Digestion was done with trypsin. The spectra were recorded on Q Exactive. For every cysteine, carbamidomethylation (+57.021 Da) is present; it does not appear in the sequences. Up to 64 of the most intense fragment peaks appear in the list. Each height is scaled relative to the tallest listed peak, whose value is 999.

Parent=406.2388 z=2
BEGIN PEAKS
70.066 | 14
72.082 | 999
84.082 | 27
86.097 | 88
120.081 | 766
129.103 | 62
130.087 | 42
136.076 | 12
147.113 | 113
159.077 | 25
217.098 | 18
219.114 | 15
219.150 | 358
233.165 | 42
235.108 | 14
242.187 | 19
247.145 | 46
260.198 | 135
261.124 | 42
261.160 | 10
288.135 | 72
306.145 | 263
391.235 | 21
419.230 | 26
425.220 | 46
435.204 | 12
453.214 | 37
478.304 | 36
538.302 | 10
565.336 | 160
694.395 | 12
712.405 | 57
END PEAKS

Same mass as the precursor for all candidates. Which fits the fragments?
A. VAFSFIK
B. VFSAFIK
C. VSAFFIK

B, i.e. VFSAFIK.

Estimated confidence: 99%
Peak annotations: 72.082 (V immonium), 84.082 (K-NH3 immonium), 86.097 (L/I immonium), 120.081 (F immonium), 129.103 (y1-H2O), 130.087 (y1-NH3), 147.113 (y1), 159.077 (int. SA), 217.098 (int. FS-H2O), 219.114 (int. AF), 219.150 (a2), 233.165 (int. FI-CO), 235.108 (int. FS), 242.187 (y2-H2O), 247.145 (b2), 260.198 (y2), 261.160 (int. FI), 288.135 (int. FSA-H2O), 306.145 (int. FSA), 419.230 (int. SAFI), 453.214 (int. FSAF), 478.304 (y4), 565.336 (y5), 694.395 (y6-H2O), 712.405 (y6)